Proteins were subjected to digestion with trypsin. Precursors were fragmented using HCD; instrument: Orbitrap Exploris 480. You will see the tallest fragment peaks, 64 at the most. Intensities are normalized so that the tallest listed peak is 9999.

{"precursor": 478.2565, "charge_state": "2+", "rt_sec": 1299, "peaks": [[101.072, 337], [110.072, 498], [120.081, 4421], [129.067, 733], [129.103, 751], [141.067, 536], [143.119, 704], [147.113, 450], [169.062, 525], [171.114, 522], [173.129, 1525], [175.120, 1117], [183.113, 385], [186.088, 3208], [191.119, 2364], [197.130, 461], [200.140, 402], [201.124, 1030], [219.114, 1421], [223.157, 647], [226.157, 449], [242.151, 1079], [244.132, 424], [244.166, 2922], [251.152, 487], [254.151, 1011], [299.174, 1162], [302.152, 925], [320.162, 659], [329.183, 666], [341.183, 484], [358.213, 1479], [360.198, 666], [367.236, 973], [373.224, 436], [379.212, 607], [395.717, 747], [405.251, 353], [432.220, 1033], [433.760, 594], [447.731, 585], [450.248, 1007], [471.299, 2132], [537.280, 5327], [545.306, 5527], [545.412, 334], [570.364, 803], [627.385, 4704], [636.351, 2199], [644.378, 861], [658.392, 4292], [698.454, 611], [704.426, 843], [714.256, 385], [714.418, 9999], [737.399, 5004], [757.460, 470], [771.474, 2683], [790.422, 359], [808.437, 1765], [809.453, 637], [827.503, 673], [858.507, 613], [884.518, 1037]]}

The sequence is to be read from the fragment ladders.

Precursor at m/z 478.2565 and 2+, hence neutral mass 954.498 Da.

y series, read from the C-terminus, starting from water plus a proton (19.018):
y1 175.120: +156.102 = R
y3 379.212: +204.092 = a mass that would fit F + G
y4 450.248: +71.036 = A
y5 537.280: +87.032 = S
y6 636.351: +99.071 = V
y7 737.399: +101.048 = T
y8 808.437: +71.038 = A
Intact peptide (MH+) less the final y ion: 147.07 = F

b series (read from the N-terminus; start 1.007, a proton):
b2 219.114: +218.107 = a mass that would fit A + F
b3 320.162: +101.048 = T

Combined: FATVSA[gap 204.092]R. These steps give only the mass of each gap.

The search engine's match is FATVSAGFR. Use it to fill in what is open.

The gap of 204.092 is GF, calculated 204.090.
Whole peptide: calculated 954.492 Da, measured 954.498.

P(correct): 0.99
Peak identities:
175.120 → y1
379.212 → y3
450.248 → y4
537.280 → y5
636.351 → y6
737.399 → y7
808.437 → y8
219.114 → b2
320.162 → b3
360.198 → y7-H2O 2+
790.422 → y8-H2O
395.717 → y8-H2O 2+
302.152 → b3-H2O
191.119 → a2
120.081 → imm. F